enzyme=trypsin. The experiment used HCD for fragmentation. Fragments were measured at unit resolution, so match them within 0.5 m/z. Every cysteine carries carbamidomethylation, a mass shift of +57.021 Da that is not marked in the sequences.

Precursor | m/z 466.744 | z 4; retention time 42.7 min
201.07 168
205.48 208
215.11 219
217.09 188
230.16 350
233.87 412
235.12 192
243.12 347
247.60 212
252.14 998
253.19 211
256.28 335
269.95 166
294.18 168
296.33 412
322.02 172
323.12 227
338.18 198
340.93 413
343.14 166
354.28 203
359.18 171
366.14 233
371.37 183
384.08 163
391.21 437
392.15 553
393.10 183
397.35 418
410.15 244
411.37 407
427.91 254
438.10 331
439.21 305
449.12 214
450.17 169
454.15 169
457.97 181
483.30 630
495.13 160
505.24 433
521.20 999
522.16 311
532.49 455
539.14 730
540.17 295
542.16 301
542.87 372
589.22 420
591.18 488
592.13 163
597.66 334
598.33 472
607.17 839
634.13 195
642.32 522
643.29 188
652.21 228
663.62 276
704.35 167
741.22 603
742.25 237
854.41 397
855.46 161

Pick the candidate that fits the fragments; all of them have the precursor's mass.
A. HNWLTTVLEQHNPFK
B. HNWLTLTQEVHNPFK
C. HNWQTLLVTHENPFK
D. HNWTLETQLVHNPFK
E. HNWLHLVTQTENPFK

D.

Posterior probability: 99%
Peak annotations: b2 at 252.14; y2 at 294.18; y6^2 at 371.37; y3 at 391.21; a3 at 410.15; y7^2 at 427.91; b3 at 438.10; y4 at 505.24; b4-H2O at 521.20; b4-H2O iso1 at 522.16; b4 at 539.14; b4 iso1 at 540.17; y9^2 at 542.16; y10^2 at 607.17; y5 at 642.32; y5 iso1 at 643.29; b5 at 652.21; y11^2 at 663.62; y7 at 854.41; y7 iso1 at 855.46